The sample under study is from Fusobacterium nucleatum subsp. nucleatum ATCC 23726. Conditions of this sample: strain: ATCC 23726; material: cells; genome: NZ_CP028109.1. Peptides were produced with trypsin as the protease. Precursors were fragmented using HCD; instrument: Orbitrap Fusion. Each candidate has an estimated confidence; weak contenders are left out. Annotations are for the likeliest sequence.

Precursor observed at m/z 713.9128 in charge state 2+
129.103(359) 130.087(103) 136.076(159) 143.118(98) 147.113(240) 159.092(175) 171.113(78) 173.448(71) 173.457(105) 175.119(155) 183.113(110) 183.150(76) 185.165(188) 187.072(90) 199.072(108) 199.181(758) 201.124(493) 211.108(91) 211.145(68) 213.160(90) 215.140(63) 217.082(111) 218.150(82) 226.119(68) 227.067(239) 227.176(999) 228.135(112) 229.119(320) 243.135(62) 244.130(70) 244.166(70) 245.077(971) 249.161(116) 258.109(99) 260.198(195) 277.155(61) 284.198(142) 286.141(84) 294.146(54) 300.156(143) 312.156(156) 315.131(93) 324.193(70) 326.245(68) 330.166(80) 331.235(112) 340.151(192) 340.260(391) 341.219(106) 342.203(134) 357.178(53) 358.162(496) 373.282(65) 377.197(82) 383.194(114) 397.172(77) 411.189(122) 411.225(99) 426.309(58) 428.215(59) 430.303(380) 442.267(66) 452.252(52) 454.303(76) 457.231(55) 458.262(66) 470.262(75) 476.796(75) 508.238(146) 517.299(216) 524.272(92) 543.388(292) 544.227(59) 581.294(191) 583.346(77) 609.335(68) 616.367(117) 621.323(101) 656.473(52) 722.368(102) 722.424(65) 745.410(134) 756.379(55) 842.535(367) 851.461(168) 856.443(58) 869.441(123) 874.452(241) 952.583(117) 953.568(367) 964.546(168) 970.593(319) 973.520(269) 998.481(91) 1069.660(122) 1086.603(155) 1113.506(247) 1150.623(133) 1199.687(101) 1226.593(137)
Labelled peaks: 129.10 is y1-H2O | 130.09 is y1-NH3 | 147.11 is y1 | 217.08 is a2 | 227.07 is b2-H2O | 245.08 is b2 | 260.20 is y2 | 284.20 is int. GIL | 300.16 is int. EGI | 315.13 is int. QEG | 330.17 is a3 | 340.15 is b3-H2O | 341.22 is int. LVQ | 357.18 is int. VQE | 358.16 is b3 | 373.28 is y3 | 428.22 is int. QEGI | 430.30 is y4 | 457.23 is b4 | 470.26 is int. LVQE | 476.80 is y9-H2O^2+ | 543.39 is y5 | 656.47 is y6 | 842.54 is y8 | 952.58 is y9-H2O | 953.57 is y9-NH3 | 970.59 is y9 | 1069.66 is y10
Potential peptides: {"EDLVQEGILGLLK": "99%"}
PTMs: none | Chemical formula: C64H111N15O21 | Calculated mass: 1425.8079 Da | Intensity explained: 36% | Bonds covered: 10 of 12 | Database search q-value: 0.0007 | Order taken from the database: E1-D2, E6-G7
Looks chimeric with: EVLILTDKIDEFTLMAMR, 3+, precursor 713.38. Ions: 175.12 is y1 | 229.12 is b2 | 342.20 is b3 | 377.20 is y3 | 508.24 is y4 | 621.32 is y5 | 722.37 is y6 | 869.44 is y7 | 998.48 is y8 | 1113.51 is y9 | 1226.59 is y10